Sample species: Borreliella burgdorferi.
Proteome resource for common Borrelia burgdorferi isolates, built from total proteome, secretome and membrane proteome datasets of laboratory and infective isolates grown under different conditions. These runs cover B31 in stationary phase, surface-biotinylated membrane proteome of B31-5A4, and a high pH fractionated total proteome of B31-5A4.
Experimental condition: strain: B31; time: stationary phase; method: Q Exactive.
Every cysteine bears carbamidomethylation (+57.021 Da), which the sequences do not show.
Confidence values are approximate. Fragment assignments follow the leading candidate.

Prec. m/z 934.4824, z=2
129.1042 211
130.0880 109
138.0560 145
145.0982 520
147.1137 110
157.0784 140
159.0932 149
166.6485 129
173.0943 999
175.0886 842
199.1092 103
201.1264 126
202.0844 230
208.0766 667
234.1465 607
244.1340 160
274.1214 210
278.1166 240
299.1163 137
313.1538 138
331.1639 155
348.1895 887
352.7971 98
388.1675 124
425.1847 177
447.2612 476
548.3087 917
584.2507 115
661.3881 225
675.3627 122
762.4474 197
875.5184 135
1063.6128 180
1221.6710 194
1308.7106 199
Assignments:
147.1137  y1 +K
234.1465  y2 +S
348.1895  y3 +N
447.2612  y4 +V
548.3087  y5 +T
661.3881  y6 +I
762.4474  y7 +T
875.5184  y8 +L
1063.6128  y10 +ST
1221.6710  y12 +GT
1308.7106  y13 +S
173.0943  b2 +TA
244.1340  b3 +A
129.1042  y1-H2O
130.0880  y1-NH3
331.1639  y3-NH3
145.0982  a2
201.1264  TV internal
202.0844  NS internal
274.1214  AW(ox) internal
388.1675  AW(ox)N internal
159.0932  imm W
Leading candidate: TAAW(ox)NSGTSTLTITVNSK (prob. 99%)
Molecular formula: C79H130N22O30 | Share of listed intensity explained: 70% | Measured neutral mass: 1866.950 Da | Residues whose order the peaks leave open: T1-A2, W4-N5, G7-T8, S9-T10